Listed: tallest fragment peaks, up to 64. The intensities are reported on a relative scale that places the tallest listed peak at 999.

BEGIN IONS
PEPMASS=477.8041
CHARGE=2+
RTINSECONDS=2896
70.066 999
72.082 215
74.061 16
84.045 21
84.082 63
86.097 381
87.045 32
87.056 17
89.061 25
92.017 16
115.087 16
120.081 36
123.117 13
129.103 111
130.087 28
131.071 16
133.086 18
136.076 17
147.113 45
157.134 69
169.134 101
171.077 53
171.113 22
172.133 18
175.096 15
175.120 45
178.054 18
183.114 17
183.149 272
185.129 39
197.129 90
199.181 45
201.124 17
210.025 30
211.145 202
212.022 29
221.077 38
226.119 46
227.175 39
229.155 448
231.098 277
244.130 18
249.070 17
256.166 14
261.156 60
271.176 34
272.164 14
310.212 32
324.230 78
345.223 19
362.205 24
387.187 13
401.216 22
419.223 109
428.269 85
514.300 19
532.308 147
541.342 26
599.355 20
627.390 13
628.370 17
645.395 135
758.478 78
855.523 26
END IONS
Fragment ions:
147.113,y1 +K
261.156,y2 +N
362.205,y3 +T
419.223,y4 +G
532.308,y5 +I
645.395,y6 +I
758.478,y7 +L
855.523,y8 +P
428.269,y8 2+
197.129,b2 +VP
310.212,b3 +L
129.103,y1-H2O
130.087,y1-NH3
244.130,y2-NH3
401.216,y4-H2O
514.300,y5-H2O
627.390,y6-H2O
628.370,y6-NH3
169.134,a2
171.113,internal IG
183.149,internal PL-CO
199.181,internal LI-CO
211.145,internal PL
227.175,internal LI
324.230,internal PLI
70.066,imm(P)
72.082,imm(V)
74.061,imm(T)
84.082,imm(K-NH3)
86.097,imm(L/I)
87.056,imm(N)
Likeliest peptide: VPLIIGTNK
Probability: 99%
Formula: C44H79N11O12; Explained intensity: 70%; Bonds covered: 8 of 8; From protein: Carboxylic ester hydrolase (MSMEG_3667, A0QYI2); Organism: Mycolicibacterium smegmatis; Measured neutral mass: 953.594 Da

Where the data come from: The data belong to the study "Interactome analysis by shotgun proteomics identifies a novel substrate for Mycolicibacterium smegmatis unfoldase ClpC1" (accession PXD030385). The sample analysed here came from Mycolicibacterium smegmatis MC2 155. Interactome of the ClpC1 unfoldase in Mycolicibacterium smegmatis was profiled by co-immunoprecipitation of FLAG-tagged ClpC1 constructs and LC-MS/MS. Constructs were wild type, a Walker B trap mutant, the N-terminal domain only and the core without the N-terminal domain, with an empty-vector control, in biological triplicates. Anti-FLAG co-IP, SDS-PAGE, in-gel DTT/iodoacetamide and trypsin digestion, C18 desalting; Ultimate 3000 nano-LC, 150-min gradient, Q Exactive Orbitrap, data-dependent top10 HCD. Sample details: strain: MC2155; treatment: anti-FLAG co-immunoprecipitation. Proteins were cut into peptides with trypsin. Source instrument: Q Exactive.